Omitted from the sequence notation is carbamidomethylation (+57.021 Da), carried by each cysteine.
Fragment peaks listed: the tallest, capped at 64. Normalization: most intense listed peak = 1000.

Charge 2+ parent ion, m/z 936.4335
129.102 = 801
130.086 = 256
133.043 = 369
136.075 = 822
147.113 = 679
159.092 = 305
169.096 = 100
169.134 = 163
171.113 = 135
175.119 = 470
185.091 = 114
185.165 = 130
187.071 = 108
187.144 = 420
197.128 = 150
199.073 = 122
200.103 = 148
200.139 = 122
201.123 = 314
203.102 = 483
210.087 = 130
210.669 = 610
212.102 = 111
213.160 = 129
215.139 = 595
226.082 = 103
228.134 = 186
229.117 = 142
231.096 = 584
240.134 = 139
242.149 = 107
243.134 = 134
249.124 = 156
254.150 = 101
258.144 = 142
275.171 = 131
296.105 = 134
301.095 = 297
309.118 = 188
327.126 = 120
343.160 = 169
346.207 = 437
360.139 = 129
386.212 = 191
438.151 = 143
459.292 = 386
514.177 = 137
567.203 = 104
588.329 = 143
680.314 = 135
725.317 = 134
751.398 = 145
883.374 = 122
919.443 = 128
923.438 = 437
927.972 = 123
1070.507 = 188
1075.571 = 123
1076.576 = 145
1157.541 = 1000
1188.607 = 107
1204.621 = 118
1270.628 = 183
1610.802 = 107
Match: TEENGAISFGDYELAQK 99%
Mods: none
Calculated mass: 1870.8585 Da
Precursor mass error: -3.2 ppm
Cleavages seen: 12 of 16
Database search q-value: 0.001
Measured neutral mass: 1870.852 Da
Residues whose order the peaks leave open: T1-E2, N4-A6, G10-D11
Explained peaks:
129.10	y1-H2O
130.09	y1-NH3
136.08	imm. Y
147.11	y1
200.10	int(AQ)
201.12	int(IS)
203.10	a2
215.14	int(EL-CO)
231.10	b2
242.15	int(GAI)
243.13	int(EL)
258.14	y2-NH3
275.17	y2
346.21	y3
360.14	b3
459.29	y4
514.18	b5-NH3
588.33	y5
751.40	y6
923.44	y8
1070.51	y9
1157.54	y10
1270.63	y11

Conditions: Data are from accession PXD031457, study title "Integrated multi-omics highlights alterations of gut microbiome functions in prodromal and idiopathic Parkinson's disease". Recorded for this sample: organism: human gut metagenome; material: feces. Digestion: trypsin. Instrument of acquisition: Q Exactive HF.